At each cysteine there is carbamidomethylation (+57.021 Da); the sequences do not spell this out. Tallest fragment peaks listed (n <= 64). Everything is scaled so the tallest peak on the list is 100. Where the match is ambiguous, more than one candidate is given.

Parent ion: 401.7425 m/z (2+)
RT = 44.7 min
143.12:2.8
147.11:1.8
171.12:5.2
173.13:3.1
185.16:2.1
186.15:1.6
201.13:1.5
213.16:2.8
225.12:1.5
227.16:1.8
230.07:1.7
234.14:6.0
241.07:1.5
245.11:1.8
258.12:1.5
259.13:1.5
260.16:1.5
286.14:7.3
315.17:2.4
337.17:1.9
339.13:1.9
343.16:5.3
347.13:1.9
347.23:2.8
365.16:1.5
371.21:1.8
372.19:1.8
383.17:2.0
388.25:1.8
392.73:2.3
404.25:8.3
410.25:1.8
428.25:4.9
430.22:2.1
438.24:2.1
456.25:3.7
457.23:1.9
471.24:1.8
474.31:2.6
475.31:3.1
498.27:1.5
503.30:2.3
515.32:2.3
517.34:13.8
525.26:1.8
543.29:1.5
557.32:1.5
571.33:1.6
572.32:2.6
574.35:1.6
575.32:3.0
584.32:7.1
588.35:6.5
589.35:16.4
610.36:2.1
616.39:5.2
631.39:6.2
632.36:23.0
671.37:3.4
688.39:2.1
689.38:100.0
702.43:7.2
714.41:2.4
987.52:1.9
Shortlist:
#1 IGDLGLSK: almost certain
Calculated mass: 801.4596 Da
Mass error: +13.5 ppm
Explained intensity: 57%
Bonds covered: 6 of 7
Order not shown by the fragments: S7-K8
Labelled peaks:
143.12:2.8 = a2
147.11:1.8 = none
171.12:5.2 = b2
173.13:3.1 = none
185.16:2.1 = none
186.15:1.6 = none
201.13:1.5 = none
213.16:2.8 = none
225.12:1.5 = none
227.16:1.8 = none
230.07:1.7 = none
234.14:6.0 = y2
241.07:1.5 = none
245.11:1.8 = none
258.12:1.5 = none
259.13:1.5 = none
260.16:1.5 = none
286.14:7.3 = b3
315.17:2.4 = none
337.17:1.9 = none
339.13:1.9 = none
343.16:5.3 = GDLG internal
347.13:1.9 = none
347.23:2.8 = y3
365.16:1.5 = none
371.21:1.8 = none
372.19:1.8 = none
383.17:2.0 = none
388.25:1.8 = none
392.73:2.3 = prec-H2O^2+
404.25:8.3 = y4
410.25:1.8 = none
428.25:4.9 = none
430.22:2.1 = none
438.24:2.1 = b5-H2O
456.25:3.7 = b5
457.23:1.9 = none
471.24:1.8 = none
474.31:2.6 = none
475.31:3.1 = none
498.27:1.5 = none
503.30:2.3 = none
515.32:2.3 = none
517.34:13.8 = y5
525.26:1.8 = none
543.29:1.5 = none
557.32:1.5 = none
571.33:1.6 = none
572.32:2.6 = none
574.35:1.6 = none
575.32:3.0 = none
584.32:7.1 = none
588.35:6.5 = none
589.35:16.4 = none
610.36:2.1 = none
616.39:5.2 = none
631.39:6.2 = none
632.36:23.0 = y6
671.37:3.4 = y7-H2O
688.39:2.1 = none
689.38:100.0 = y7
702.43:7.2 = none
714.41:2.4 = none
987.52:1.9 = none

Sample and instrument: The sample under study is from Arabidopsis thaliana. Digestion: trypsin. Instrument = TripleTOF 5600.